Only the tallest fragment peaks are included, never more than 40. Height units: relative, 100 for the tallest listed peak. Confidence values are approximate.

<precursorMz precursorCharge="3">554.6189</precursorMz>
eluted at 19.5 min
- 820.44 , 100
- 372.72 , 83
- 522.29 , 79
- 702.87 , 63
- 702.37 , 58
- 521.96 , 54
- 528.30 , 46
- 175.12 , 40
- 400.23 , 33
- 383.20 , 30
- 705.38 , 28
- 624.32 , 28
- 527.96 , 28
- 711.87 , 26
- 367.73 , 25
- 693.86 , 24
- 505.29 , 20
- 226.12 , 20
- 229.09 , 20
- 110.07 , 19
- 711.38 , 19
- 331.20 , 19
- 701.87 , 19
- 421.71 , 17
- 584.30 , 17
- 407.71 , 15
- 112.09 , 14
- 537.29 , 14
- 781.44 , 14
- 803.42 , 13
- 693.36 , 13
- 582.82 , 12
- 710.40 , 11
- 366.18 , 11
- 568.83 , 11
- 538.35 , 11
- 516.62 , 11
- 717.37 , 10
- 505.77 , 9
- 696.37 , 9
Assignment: (tmtpro)-AERT(ph)PVSHPQR, very strong, 99%
Mods: a TMTpro tag on the N-terminus and phosphorylation on T4
Molecular formula: C61[13C]7H114N21[15N]2O23P
Precursor error: -1.3 ppm
Share of listed intensity explained: 57%
Cleavages seen: 7 of 10
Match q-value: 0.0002
Protein's organism: Homo sapiens
Residues whose order the peaks leave open: A1-E2, P5-V6, P9-Q10
Peak annotations:
820.44,y7
372.72,b4-H3PO4++
522.29,precursor-H3PO4+++ iso1
521.96,precursor-H3PO4+++
175.12,y1
400.23,y3
383.20,y3-NH3
705.38,y6-H2O
624.32,y5
505.29,b2
226.12,PQ internal
110.07,H immonium
331.20,b3++
421.71,b4++
112.09,R-NH3 immonium
537.29,y4
803.42,y7-NH3
582.82,b8-H3PO4++

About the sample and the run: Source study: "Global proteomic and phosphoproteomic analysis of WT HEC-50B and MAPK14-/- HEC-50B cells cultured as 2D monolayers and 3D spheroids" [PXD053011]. Taxonomy: Homo sapiens. The study asks how 3D spheroid culture, which mimics malignant peritoneal effusion, changes the proteome and phosphoproteome of high grade endometrial carcinoma cells, and whether the kinase MAPK14 (p38a) is needed for these changes. Wild type and MAPK14 knockout HEC-50B cells were grown as 2D monolayers or 3D spheroids for 12 days in biological triplicate, then TMTpro 16plex labelled and pooled. These runs are the phosphopeptide-enriched fractions of the pooled plex. Experimental condition: strain: HEC-50B; material: cells; time: 12 days culture; extract: phosphopeptides (Fe-NTA enrichment); mixed conditions: wild type and MAPK14 knockout, 2D monolayer and 3D spheroid; fraction: 4. Proteolytic enzyme: trypsin. How were the spectra acquired? On Orbitrap Exploris 480, using HCD.